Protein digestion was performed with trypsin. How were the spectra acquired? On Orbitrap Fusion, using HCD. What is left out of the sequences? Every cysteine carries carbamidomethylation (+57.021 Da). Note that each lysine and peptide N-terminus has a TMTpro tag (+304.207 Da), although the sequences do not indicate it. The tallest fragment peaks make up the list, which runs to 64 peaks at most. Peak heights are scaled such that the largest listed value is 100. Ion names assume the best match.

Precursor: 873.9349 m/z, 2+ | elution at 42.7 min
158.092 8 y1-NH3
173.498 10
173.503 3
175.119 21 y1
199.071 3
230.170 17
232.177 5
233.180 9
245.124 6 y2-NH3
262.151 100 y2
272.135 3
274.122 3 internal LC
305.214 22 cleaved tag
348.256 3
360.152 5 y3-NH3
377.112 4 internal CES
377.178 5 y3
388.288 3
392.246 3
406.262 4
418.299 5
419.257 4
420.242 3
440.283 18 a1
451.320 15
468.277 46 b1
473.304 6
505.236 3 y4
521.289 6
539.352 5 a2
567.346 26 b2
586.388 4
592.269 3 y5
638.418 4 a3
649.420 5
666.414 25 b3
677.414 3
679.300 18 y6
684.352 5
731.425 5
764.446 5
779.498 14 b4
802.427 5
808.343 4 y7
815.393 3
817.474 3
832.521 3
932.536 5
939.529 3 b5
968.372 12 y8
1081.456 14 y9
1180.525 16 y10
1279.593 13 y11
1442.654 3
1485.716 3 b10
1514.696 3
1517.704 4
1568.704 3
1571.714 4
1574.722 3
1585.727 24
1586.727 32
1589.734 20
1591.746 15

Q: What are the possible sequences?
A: YVVLCESSQDSR
Reliability: 0.99
Other possibilities: none

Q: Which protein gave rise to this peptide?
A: TBC1 domain family, member 15 (Tbc1d15, F7EZ89), residues 180 to 191.

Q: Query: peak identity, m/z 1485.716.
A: The annotation at m/z 1485.716 is b10, which stands for the first 10 residues (YVVLCESSQD), charge 1+.